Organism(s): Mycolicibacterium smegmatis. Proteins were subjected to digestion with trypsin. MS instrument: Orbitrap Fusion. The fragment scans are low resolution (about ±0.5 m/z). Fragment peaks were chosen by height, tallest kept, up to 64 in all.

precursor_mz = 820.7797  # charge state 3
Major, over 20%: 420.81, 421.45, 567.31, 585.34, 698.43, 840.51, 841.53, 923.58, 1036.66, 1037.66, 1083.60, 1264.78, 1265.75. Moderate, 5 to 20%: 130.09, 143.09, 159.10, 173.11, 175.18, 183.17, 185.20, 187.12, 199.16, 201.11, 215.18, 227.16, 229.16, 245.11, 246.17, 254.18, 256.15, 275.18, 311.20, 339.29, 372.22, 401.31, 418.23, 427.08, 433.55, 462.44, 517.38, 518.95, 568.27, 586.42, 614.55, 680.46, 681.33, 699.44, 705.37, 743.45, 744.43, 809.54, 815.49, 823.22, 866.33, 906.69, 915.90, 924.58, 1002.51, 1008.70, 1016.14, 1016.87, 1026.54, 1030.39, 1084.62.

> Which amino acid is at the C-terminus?
Arginine (R).

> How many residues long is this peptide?
The peptide is 23 residues long.

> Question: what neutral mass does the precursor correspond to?
Applying (m/z − 1.00728) × 3 yields 2459.317 Da.

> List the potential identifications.
- RLWELPAGLLDLGGEPPEVTAAR	0.99

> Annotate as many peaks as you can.
y1 +R (175.18) | y2 +A (246.17) | y4 +TA (418.23) | y5 +V (517.38) | y7 +PE (743.45) | y7²⁺ (372.22) | y8 +P (840.51) | y8²⁺ (420.81) | y10 +GE (1026.54) | y11 +G (1083.60) | b4 (585.34) | b5 +L (698.43) | b7²⁺ +PA (433.55) | b8 +G (923.58) | b8²⁺ (462.44) | b9 +L (1036.66) | b9²⁺ (518.95) | b11 +LD (1264.78) | y4-NH3 (401.31) | b4-H2O (567.31) | b5-H2O or b12-H2O²⁺ (680.46) | immonium W (159.10) | b4 iso1 (586.42) | b5 iso1 (699.44) | y8 iso1 (841.53) | b8 iso1 (924.58) | b9 iso1 (1037.66) | y11 iso1 (1084.62) | b11 iso1 (1265.75)

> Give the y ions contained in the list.
y1, y2, y4, y5, y7, y8, y10 and y11.